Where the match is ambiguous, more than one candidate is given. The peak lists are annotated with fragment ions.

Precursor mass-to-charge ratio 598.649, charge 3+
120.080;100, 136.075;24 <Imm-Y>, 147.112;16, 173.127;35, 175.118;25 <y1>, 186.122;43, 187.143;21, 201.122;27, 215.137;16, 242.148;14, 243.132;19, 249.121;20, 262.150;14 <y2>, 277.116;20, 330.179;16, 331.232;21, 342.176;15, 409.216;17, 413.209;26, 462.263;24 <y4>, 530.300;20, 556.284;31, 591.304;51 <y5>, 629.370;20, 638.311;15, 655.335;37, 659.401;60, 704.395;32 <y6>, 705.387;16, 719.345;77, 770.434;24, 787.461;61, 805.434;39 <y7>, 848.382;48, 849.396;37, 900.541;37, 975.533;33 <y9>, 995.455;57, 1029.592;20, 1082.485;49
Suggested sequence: EEIGNYLGLTLETVSR (prob. 0.90)
Calculated monoisotopic mass: 1792.9207 Da; Neutral mass: 1792.925 Da; Order taken from the database: E1-L7, G8-L9, T13-V14

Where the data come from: Peptides were generated by digestion with trypsin. MS/MS on Orbitrap Exploris 480, fragmentation by HCD.